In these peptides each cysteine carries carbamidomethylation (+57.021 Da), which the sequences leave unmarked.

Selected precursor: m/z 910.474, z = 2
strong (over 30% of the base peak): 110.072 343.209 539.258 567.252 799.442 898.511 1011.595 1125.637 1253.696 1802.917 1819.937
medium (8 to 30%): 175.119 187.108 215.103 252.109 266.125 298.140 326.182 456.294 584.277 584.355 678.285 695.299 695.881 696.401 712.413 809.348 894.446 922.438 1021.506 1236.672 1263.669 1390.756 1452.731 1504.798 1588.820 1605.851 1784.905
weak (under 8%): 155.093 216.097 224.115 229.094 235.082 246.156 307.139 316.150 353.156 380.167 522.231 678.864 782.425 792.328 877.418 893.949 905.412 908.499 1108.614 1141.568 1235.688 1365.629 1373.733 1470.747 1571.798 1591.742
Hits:
#1 DVTNHQNIVSQQLPAR | 99%
Elemental formula: C76H126N26O26 | Calculated monoisotopic mass: 1818.9337 Da | Share of listed intensity explained: 84% | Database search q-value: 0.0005 | Stretches of unproven order: D1-V2
Fragment matches: {"175.119": "y1", "246.156": "y2", "343.209": "y3", "456.294": "y4", "584.355": "y5", "712.413": "y6", "799.442": "y7", "898.511": "y8", "1011.595": "y9", "1125.637": "y10", "1253.696": "y11", "1390.756": "y12", "695.881": "y12++", "1504.798": "y13", "1605.851": "y14", "215.103": "b2", "316.150": "b3", "567.252": "b5", "809.348": "b7", "922.438": "b8", "1021.506": "b9", "326.182": "y3-NH3", "1108.614": "y10-NH3", "1235.688": "y11-H2O", "1236.672": "y11-NH3", "1373.733": "y12-NH3", "1588.820": "y14-NH3", "298.140": "b3-H2O", "678.285": "b6-NH3", "792.328": "b7-NH3", "905.412": "b8-NH3", "187.108": "a2", "539.258": "a5", "894.446": "a8", "1819.937": "p", "216.097": "internal-TN", "224.115": "internal-NH-CO", "252.109": "internal-NH", "266.125": "internal-HQ", "353.156": "internal-TNH", "380.167": "internal-NHQ", "110.072": "H immonium"}

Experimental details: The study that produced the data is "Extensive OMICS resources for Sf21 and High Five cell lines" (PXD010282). The study's record names Spodoptera frugiperda and Trichoplusia ni. The sample: strain: Sf21; material: cells; extract: tryptic peptides, high pH reversed-phase prefractionated; method: MaxQuant Andromeda peak list, HCD FTMS. Protease used: trypsin. Fragment peaks have been charge-reduced to 1+ wherever their charge could be determined.